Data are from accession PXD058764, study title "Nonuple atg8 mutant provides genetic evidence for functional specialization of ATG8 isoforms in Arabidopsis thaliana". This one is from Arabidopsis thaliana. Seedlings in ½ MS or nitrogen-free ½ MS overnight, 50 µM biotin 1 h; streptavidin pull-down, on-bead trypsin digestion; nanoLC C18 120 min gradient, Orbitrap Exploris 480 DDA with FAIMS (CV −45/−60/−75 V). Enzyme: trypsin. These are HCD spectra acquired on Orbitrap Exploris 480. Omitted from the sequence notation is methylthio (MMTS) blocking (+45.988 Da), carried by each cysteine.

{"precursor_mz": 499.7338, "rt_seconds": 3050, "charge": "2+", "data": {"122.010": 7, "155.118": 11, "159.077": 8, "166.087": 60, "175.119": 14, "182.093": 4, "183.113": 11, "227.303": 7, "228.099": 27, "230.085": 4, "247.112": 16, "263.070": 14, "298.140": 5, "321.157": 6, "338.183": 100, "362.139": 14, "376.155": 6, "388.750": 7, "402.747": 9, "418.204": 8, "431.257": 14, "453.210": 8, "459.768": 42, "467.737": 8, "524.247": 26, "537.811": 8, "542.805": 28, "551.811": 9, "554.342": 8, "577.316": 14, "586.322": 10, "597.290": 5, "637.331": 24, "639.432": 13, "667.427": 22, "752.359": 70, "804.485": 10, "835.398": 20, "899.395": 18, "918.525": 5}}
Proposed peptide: VM[Oxidation]DLADYR
Posterior probability: 0.99
PTMs: oxidation on M2 | Chemical formula: C42H67N11O15S | Matched intensity: 52% | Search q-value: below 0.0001 | Measured neutral mass: 997.453 Da
Assignments: 175.119 -> y1, 338.183 -> y2, 453.210 -> y3, 524.247 -> y4, 637.331 -> y5, 752.359 -> y6, 899.395 -> y7, 247.112 -> b2, 362.139 -> b3, 321.157 -> y2-NH3, 835.398 -> y7-CH4SO, 183.113 -> b2-CH4SO, 298.140 -> b3-CH4SO, 597.290 -> b6-CH4SO, 467.737 -> p-CH4SO++, 263.070 -> M[Oxidation]D internal, 376.155 -> M[Oxidation]DL internal